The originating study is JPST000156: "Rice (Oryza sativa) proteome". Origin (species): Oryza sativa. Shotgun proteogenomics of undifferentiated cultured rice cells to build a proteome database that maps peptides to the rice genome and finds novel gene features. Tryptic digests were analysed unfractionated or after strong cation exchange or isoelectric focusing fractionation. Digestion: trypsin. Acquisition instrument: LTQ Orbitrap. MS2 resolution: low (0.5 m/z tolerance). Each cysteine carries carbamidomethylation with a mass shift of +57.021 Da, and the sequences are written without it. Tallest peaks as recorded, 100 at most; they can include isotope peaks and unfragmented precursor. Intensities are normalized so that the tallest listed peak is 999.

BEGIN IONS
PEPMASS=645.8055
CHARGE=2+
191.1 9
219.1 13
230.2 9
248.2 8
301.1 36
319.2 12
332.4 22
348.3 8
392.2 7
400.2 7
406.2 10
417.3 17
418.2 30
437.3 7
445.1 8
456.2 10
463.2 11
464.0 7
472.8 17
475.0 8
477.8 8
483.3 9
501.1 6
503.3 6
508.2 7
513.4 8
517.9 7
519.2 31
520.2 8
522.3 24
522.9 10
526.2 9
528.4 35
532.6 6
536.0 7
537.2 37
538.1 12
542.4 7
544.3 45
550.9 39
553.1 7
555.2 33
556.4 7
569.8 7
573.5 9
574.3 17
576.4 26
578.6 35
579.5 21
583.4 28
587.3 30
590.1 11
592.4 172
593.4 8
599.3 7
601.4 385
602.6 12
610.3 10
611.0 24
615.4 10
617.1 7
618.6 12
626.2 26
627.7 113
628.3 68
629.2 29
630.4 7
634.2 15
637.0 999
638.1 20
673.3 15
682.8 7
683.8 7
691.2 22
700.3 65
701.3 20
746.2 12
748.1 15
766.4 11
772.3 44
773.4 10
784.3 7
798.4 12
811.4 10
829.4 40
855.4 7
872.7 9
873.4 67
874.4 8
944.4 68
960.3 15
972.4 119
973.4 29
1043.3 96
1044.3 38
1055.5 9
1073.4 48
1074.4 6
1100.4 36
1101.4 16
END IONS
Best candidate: DSSKPDAATVAGTA, probability 0.99
Modified residues: none
Chemical formula: C52H87N15O23
Cleavages seen: 5 of 13
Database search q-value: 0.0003
From protein: Expressed protein (LOC_Os03g17490, Q10N42)
Location: 162-175
Taxon: Oryza sativa
Neutral mass: 1289.596 Da
Order taken from the database: D1-A8, T9-V10
Peak identities: y6 at 519.2, b8 at 772.3, b10 at 972.4, b11 at 1043.3, b12 at 1100.4, b13++ at 601.4, y4-H2O at 301.1, b13-H2O++ at 592.4, a10 at 944.4, prec-H2O++ at 637.0, y6 isotope at 520.2, b8 isotope at 773.4, b10 isotope at 973.4, b11 isotope at 1044.3, b12 isotope at 1101.4